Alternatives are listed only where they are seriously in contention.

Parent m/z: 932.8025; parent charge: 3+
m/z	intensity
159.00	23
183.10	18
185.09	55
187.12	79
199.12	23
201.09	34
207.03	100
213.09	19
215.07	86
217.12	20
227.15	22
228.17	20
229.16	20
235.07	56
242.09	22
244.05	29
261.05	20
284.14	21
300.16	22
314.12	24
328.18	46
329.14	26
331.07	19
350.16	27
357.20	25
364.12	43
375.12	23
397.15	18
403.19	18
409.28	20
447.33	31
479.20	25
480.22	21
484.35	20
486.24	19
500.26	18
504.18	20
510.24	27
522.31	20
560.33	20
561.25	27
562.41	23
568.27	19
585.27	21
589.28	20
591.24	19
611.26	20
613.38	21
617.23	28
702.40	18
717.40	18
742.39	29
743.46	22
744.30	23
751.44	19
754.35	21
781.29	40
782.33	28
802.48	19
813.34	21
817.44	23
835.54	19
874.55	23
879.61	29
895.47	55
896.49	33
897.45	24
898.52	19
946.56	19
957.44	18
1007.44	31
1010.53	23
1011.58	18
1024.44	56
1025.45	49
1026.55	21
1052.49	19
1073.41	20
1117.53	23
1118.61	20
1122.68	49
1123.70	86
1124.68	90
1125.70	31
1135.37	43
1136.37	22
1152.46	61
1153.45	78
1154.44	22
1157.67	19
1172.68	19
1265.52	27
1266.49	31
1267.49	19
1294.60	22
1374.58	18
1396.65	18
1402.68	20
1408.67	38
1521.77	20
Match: TLILSLQQLFNEMIQENGYNFDR[+10.0083] (secure)
Explained intensity: 27%
Bond coverage: 15 of 22
Taxon: Homo sapiens
Measured neutral mass: 2795.386 Da
Fragment annotation:
- y_1, 185.09
- y_2, 300.16
- y_3, 447.33
- y_4, 561.25
- y_6, 781.29
- y_7, 895.47
- y_8, 1024.44
- y_9, 1152.46
- y_10, 1265.52
- y_11, 1396.65
- y_18(2+), 1135.37
- b_2, 215.07
- b_3, 328.18
- b_9, 1010.53
- b_10, 1157.67
- b_7-18, 751.44
- a_2, 187.12
- a_5, 500.26
- a_6, 613.38
- y_7 iso1, 896.49
- b_9 iso1, 1011.58

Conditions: The sample derives from Homo sapiens. Instrument for these spectra: Orbitrap Fusion. Low-resolution MS/MS; allow 0.5 m/z on fragment masses.